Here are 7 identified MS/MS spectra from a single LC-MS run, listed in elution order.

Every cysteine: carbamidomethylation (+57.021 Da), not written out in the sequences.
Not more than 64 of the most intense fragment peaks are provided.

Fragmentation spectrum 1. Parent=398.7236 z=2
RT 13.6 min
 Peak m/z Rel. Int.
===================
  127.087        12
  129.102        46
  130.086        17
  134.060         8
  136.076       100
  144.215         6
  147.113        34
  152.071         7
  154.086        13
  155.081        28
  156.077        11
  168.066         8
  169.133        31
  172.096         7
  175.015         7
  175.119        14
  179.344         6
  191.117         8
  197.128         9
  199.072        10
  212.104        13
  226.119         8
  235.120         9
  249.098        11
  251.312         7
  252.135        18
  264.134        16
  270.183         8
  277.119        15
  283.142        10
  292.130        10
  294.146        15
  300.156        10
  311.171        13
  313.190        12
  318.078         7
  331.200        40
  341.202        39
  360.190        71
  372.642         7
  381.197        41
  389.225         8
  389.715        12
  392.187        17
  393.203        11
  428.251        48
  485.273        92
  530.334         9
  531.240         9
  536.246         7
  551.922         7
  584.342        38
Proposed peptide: NPVGPPSK via the M+1 peak
P(correct): 99%
Mods: none
Elemental formula: C35H58N10O11
Intensity explained: 42%
Taxon: Dictyostelium discoideum
Neutral mass: 795.433 Da (M+1 peak)
Assigned peaks: y1 = 147.113; y3 = 331.200; y4 = 428.251; y5 = 485.273; y6 = 584.342; y7 2+ = 341.202; b2 = 212.104; b3 = 311.171; y1-H2O = 129.102; y1-NH3 = 130.086; y3-H2O = 313.190; b3-NH3 = 294.146; internal-GPP = 252.135

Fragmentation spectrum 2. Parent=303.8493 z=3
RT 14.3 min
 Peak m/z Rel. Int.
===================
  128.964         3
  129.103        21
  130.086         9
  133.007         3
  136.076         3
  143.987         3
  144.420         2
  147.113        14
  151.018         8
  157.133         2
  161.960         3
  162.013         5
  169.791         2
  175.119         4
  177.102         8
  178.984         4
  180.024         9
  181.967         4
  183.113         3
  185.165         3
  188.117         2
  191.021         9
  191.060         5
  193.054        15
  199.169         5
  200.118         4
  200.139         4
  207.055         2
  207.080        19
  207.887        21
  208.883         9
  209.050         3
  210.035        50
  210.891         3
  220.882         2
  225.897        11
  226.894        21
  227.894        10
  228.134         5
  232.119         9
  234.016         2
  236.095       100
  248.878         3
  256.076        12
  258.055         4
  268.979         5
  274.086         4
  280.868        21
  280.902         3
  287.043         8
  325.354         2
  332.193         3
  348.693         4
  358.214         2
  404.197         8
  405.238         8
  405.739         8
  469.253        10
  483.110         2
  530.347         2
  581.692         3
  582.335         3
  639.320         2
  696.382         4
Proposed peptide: VLNLHGQK via the M+1 peak
P(correct): 90%
Mods: none
Elemental formula: C40H69N13O11
Intensity explained: 16%
Taxon: Dictyostelium discoideum
Neutral mass: 908.526 Da (M+1 peak)
Assigned peaks: y1 = 147.113; y3 = 332.193; y4 = 469.253; y5 = 582.335; y6 = 696.382; y6 2+ = 348.693; y7 2+ = 405.238; y1-H2O = 129.103; y1-NH3 = 130.086; a2 = 185.165; y7 2+ isotope = 405.739

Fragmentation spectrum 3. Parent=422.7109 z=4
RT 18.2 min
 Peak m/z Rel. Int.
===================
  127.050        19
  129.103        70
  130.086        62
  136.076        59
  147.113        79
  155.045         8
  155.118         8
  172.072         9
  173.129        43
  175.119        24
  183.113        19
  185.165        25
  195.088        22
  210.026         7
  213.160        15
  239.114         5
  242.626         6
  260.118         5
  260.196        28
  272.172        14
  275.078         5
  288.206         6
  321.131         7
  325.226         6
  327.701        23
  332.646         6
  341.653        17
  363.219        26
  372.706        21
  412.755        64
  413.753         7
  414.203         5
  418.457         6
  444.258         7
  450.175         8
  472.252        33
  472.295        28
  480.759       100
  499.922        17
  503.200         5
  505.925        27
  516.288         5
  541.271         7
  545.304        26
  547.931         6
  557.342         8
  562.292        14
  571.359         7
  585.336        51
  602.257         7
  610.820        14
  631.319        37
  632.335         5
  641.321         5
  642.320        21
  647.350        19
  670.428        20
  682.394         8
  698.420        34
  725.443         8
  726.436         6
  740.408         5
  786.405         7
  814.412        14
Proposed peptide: GNGHTPYSDRDQVLK via the M+1 peak
P(correct): 90%
Mods: none
Elemental formula: C71H111N23O25
Intensity explained: 40%
Taxon: Dictyostelium discoideum
Neutral mass: 1686.814 Da (M+1 peak)
Assigned peaks: y1 = 147.113; y2 = 260.196; y8 2+ = 480.759; y9 2+ = 562.292; y10 2+ = 610.820; y13 3+ = 505.925; b2 = 172.072; y1-H2O = 129.103; y1-NH3 = 130.086; y8-NH3 2+ = 472.252; b2-NH3 = 155.045; b5-NH3 = 450.175; Imm-Y = 136.076

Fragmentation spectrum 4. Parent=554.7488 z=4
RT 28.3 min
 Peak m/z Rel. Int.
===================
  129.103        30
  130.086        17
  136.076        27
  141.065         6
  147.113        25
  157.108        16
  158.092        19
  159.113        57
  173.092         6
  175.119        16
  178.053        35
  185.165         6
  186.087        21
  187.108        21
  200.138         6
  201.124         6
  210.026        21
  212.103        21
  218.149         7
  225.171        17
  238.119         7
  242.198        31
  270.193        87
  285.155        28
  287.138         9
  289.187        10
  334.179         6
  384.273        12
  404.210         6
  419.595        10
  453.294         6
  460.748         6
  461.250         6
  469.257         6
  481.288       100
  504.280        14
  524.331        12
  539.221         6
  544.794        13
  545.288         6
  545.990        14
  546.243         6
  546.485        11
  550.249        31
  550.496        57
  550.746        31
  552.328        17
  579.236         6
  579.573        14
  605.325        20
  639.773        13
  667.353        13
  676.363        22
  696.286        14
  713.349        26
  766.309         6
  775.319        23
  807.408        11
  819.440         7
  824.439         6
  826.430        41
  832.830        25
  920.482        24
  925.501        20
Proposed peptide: RLPNADGTDNSVMMATSQAAK with a calcium ion in place of two protons (+37.947 Da) (unlocalised)
P(correct): 90%
Taxon: Dictyostelium discoideum
Neutral mass: 2214.966 Da
Assigned peaks: y1 = 147.113; y2 = 218.149; y3 = 289.187; y5 = 504.280; y6 = 605.325; y7 = 676.363; y8 = 807.408; y8 2+ = 404.210; y13 2+ = 696.286; y15 2+ = 775.319; y16 2+ = 832.830; b2 = 270.193; b4 = 481.288; b5 = 552.328; b6 = 667.353; b6 2+ = 334.179; b12 2+ = 639.773; y1-H2O = 129.103; y1-NH3 = 130.086; y2-H2O = 200.138; y2-NH3 = 201.124; y15-H2O 2+ = 766.309; b3-H2O 2+ = 175.119; a2 = 242.198; a4 = 453.294; a5 = 524.331; p-H2O 4+ = 550.249; p-NH3 4+ = 550.496; internal-NA-CO = 158.092; internal-SV-CO = 159.113; internal-AT = 173.092; internal-NA = 186.087; internal-SV = 187.108; internal-PN = 212.103; internal-SQA = 287.138; p-NH3 4+ isotope = 550.746

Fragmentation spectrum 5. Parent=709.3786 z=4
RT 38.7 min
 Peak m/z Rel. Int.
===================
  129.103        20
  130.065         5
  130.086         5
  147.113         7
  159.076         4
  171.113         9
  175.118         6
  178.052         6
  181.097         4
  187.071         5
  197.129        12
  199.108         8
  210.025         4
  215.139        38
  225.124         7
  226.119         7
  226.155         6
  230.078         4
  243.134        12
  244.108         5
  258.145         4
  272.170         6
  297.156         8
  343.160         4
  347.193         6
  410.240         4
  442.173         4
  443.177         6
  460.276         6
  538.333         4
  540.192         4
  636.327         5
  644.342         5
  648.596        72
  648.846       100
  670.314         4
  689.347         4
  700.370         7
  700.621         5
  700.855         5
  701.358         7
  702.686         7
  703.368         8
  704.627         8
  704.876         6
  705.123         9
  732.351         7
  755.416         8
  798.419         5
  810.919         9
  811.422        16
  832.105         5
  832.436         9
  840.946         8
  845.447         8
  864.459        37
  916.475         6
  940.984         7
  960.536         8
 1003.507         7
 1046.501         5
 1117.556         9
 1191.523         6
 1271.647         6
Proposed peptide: ELPTEDNILKPQALPKDEINDIAEK via the M+1 peak
P(correct): 90%
Mods: none
Elemental formula: C124H205N31O44
Intensity explained: 64%
Taxon: Dictyostelium discoideum
Neutral mass: 2833.485 Da (M+1 peak)
Assigned peaks: y1 = 147.113; y3 = 347.193; y4 = 460.276; y6 = 689.347; y9 = 1046.501; y11 = 1271.647; y11 2+ = 636.327; y15 2+ = 840.946; y20 3+ = 755.416; y21 3+ = 798.419; y22 3+ = 832.105; y23 3+ = 864.459; y23 4+ = 648.596; b2 = 243.134; y1-H2O = 129.103; y1-NH3 = 130.086; y2-H2O = 258.145; y15-NH3 2+ = 832.436; b2-H2O = 225.124; a2 = 215.139; p-H2O 4+ = 704.627; p-NH3 4+ = 704.876; internal-PQA = 297.156; internal-DNI = 343.160; internal-PQAL = 410.240; internal-PTED = 443.177; y23 4+ isotope = 648.846; p-NH3 4+ isotope = 705.123

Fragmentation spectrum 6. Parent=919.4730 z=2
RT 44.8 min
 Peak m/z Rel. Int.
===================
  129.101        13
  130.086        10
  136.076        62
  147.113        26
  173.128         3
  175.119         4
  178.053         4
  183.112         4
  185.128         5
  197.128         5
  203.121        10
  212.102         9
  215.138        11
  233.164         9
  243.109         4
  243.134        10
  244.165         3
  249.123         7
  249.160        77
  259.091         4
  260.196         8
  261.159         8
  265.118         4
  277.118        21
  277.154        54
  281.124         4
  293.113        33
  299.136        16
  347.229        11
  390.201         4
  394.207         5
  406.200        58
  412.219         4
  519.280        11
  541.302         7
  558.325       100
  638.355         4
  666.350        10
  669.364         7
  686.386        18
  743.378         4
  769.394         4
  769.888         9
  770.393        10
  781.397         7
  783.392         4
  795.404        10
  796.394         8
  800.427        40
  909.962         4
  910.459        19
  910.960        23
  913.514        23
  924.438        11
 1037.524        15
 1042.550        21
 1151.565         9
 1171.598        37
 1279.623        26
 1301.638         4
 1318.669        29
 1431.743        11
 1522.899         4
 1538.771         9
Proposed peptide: IYELFEEINQPNSIK via the M+1 peak
P(correct): 99%
Mods: none
Elemental formula: C84H129N19O27
Intensity explained: 90%
Taxon: Dictyostelium discoideum
Neutral mass: 1836.931 Da (M+1 peak)
Assigned peaks: y1 = 147.113; y2 = 260.196; y3 = 347.229; y5 = 558.325; y6 = 686.386; y7 = 800.427; y8 = 913.514; y9 = 1042.550; y10 = 1171.598; y11 = 1318.669; y12 = 1431.743; b2 = 277.154; b3 = 406.200; b4 = 519.280; b5 = 666.350; b6 = 795.404; b7 = 924.438; b8 = 1037.524; b9 = 1151.565; b10 = 1279.623; y1-H2O = 129.101; y1-NH3 = 130.086; y5-NH3 = 541.302; y6-NH3 = 669.364; y7-NH3 = 783.392; y11-NH3 = 1301.638; a2 = 249.160; a5 = 638.355; p-H2O 2+ = 909.962; p-NH3 2+ = 910.459; internal-PN = 212.102; internal-EL-CO = 215.138; internal-LF-CO = 233.164; internal-NQ = 243.109; internal-EL = 243.134; internal-FE-CO = 249.123; internal-EE = 259.091; internal-LF = 261.159; internal-YE-CO = 265.118; internal-FE = 277.118; internal-PNS-H2O = 281.124; internal-YE = 293.113; internal-PNS = 299.136; internal-ELF = 390.201; internal-PNSI = 412.219; Imm-Y = 136.076; p-NH3 2+ isotope = 910.960

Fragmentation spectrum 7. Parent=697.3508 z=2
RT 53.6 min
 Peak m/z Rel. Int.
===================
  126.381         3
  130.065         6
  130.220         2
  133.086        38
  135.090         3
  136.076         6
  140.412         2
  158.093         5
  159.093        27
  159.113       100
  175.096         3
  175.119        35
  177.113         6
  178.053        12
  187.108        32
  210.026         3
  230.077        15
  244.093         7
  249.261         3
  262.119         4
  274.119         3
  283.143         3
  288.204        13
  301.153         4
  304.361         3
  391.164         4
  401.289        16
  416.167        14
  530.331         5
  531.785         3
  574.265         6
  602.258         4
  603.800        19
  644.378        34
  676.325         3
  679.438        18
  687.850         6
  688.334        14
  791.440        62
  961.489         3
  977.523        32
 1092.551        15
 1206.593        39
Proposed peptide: SVNDWFNELLR via the M+1 peak
P(correct): 99%
Mods: none
Elemental formula: C63H93N17O19
Intensity explained: 79%
Taxon: Dictyostelium discoideum
Neutral mass: 1392.687 Da (M+1 peak)
Assigned peaks: y1 = 175.119; y2 = 288.204; y3 = 401.289; y4 = 530.331; y5 = 644.378; y6 = 791.440; y7 = 977.523; y8 = 1092.551; y9 = 1206.593; y9 2+ = 603.800; b2 = 187.108; b3 = 301.153; b5 = 602.258; y1-NH3 = 158.093; b3-H2O = 283.143; a2 = 159.113; a5 = 574.265; p-H2O 2+ = 687.850; p-NH3 2+ = 688.334; internal-ND = 230.077; internal-NE = 244.093; internal-FN = 262.119; internal-FNE = 391.164; Imm-W = 159.093

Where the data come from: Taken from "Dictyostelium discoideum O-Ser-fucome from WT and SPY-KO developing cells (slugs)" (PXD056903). Biological source: Dictyostelium discoideum. Anti-FOS antibody bead immunoprecipitation from CHAPS lysate, elution with methylfucoside in urea, reduction, alkylation, LysC/trypsin digestion, C18 cleanup; nanoLC 75 min gradient, Q Exactive Plus, stepped HCD, top 20. Recorded for this sample: strain: AX3; genotype: wild type; treatment: immunoprecipitation with anti-O-Ser-fucose antibody; extract: anti-FOS immunoprecipitate. enzyme=trypsin. For these measurements the instrument was Q Exactive Plus and fragmentation was done by HCD.